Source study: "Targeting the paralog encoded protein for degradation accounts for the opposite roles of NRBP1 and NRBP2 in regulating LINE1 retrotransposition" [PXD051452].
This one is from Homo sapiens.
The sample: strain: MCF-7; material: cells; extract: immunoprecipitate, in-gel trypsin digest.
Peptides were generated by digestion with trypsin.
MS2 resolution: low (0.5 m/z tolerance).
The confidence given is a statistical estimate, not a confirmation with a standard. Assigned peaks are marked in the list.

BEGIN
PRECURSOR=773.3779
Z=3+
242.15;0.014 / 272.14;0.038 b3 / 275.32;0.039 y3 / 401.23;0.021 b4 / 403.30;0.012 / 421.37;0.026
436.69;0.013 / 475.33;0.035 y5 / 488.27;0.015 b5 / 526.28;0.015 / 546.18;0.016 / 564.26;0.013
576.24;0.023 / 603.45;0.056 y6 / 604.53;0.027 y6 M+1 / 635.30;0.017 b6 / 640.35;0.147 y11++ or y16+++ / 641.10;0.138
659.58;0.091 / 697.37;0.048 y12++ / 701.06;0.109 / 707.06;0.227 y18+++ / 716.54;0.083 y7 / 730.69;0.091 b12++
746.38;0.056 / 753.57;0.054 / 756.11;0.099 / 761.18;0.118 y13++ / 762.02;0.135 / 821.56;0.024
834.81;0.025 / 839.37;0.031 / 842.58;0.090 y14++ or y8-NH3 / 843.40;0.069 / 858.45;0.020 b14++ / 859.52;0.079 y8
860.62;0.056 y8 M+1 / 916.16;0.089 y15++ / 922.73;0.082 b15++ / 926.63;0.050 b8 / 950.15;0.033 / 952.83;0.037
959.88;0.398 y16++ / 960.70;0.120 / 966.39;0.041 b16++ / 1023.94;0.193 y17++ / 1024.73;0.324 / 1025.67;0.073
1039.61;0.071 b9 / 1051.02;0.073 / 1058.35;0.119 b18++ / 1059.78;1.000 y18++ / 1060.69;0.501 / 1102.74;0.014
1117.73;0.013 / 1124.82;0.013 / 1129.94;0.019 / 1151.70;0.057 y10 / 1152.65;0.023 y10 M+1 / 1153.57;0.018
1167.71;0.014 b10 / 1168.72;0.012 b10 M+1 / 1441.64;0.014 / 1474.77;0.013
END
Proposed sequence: AEAESM[+15.9949]YQIKYEE[+14.0157]LQSLAGK, strong, 85%
Mods: oxidation on M6 and methylation on E13; Precursor error: -1.3 ppm; Intensity explained: 60%; Bonds covered: 16 of 19; Protein: Keratin, type II cytoskeletal 8 (KRT8, P05787); Position in protein: 276-295; Precursor neutral mass: 2317.112 Da; Residues whose order the peaks leave open: A1-E2, Y11-E12, G19-K20